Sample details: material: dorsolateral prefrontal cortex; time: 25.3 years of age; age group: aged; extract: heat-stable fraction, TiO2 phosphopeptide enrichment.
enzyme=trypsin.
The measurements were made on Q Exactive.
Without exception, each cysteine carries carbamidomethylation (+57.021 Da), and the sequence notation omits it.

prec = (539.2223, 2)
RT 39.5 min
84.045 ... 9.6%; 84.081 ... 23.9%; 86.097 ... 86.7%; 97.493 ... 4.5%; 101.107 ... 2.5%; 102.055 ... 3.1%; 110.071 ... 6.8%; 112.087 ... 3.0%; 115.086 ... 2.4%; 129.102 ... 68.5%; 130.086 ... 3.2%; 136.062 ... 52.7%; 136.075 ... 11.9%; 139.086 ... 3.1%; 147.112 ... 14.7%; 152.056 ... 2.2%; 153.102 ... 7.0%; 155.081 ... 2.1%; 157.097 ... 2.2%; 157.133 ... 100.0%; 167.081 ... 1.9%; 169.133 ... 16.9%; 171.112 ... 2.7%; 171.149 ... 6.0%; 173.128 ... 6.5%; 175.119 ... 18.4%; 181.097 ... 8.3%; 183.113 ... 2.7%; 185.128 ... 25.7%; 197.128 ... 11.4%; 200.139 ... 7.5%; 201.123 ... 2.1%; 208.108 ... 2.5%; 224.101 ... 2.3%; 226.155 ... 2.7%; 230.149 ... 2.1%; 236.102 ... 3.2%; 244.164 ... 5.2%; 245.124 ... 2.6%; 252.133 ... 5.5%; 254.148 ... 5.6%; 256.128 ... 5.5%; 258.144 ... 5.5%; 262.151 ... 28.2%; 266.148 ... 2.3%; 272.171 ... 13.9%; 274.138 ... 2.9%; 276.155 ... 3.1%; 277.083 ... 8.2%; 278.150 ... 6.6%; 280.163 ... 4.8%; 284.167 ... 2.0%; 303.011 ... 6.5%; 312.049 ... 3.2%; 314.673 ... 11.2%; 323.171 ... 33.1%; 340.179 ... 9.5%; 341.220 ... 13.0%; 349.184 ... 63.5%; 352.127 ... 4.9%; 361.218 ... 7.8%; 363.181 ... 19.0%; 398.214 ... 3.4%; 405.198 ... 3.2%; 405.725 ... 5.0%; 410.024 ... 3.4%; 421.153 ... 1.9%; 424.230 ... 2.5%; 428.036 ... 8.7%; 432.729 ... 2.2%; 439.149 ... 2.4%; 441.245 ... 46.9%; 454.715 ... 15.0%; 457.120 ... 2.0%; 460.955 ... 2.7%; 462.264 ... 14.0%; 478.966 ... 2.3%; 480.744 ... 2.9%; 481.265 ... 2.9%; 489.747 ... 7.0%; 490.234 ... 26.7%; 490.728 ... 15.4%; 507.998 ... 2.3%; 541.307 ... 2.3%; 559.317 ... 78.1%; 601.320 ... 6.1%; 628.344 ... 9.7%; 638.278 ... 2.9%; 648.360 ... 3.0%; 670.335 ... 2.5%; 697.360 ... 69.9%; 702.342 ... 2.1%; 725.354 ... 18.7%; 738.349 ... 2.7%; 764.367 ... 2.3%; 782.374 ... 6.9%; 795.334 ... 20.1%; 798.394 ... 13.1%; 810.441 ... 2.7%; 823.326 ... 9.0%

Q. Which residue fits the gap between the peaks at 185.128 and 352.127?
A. A gap of 166.999 fits serine (S) with phosphorylation, residue mass 166.998.

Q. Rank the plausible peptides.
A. AIS[+79.9663]S[+79.9663]PTVSR (prob. 99%)

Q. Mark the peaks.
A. 86.097: imm L/I, 112.087: imm R-NH3, 157.133: a(2)+, 175.119: y(1)+, 185.128: b(2)+, 245.124: y(2)-NH3+, 254.148: b(3)-H3PO4+, 262.151: y(2)+, 280.163: y(5)++, 314.673: y(6)-H3PO4++, 352.127: b(3)+, 361.218: y(3)+, 454.715: y(8)-H3PO4++, 462.264: y(4)+, 490.234: precursor-H3PO4++, 541.307: y(5)-H2O+, 559.317: y(5)+, 628.344: y(6)-H3PO4+, 795.334: y(7)-H3PO4+

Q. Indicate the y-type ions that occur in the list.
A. y1, y2, y3, y4 and y5.

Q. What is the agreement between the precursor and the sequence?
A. Calculation gives m/z 539.2225, hence an error of -0.4 ppm.

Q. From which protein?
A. Tubulin polymerization-promoting protein (TPPP, F6YD17, Macaca mulatta), residues 157 to 165 (shared; other genes: 1).